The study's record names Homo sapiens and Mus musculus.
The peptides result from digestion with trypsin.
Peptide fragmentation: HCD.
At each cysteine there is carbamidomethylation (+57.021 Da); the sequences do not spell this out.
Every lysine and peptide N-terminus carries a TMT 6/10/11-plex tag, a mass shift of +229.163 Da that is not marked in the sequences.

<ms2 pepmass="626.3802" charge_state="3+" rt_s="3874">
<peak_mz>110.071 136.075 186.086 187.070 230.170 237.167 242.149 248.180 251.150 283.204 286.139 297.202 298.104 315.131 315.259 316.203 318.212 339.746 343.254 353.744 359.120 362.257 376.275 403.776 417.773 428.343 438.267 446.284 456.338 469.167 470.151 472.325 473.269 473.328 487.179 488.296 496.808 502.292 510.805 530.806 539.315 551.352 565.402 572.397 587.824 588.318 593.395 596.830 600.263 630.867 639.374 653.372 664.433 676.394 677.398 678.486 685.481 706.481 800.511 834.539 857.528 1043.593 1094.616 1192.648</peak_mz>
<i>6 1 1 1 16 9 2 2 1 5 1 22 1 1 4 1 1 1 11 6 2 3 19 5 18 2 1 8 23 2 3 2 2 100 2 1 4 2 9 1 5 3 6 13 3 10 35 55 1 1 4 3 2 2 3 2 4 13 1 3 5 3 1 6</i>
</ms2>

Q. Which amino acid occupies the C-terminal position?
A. K, lysine.

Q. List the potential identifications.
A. ILHLQGEGDIVPK
Posterior probability: 0.99

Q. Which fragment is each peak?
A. 473.328 y_2; 596.830 b_9++; 593.395 b_3; 456.338 b_2; 297.202 b_3++; 376.275 y_1; 417.773 b_5++; 230.170 whole tag; 572.397 y_3; 706.481 b_4; 343.254 b_1; 588.318 b_9-NH3++; 510.805 b_7++; 237.167 y_2++; 446.284 b_6++; 565.402 a_3; 353.744 b_4++; 110.071 immonium H; 1192.648 b_9; 539.315 b_8++; 857.528 y_6; 315.259 a_1; 685.481 y_4; 834.539 b_5; 587.824 b_9-H2O++; 653.372 b_10++; 1043.593 y_8; 242.149 internal LQ; 502.292 b_7-NH3++; 359.120 internal GEGD; 678.486 a_4; 428.343 a_2; 800.511 y_5; 187.070 internal GE; 186.086 internal QG; 530.806 b_8-NH3++; 315.131 internal QGE; 286.139 internal GDI; 251.150 internal LH

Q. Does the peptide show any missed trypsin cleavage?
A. No site was missed.

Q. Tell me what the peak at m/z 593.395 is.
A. m/z 593.395 is due to b_3, that is, the first 3 residues (ILH), charge 1+.

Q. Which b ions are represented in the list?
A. b1, b2, b3, b4, b5, b6, b7, b8, b9 and b10.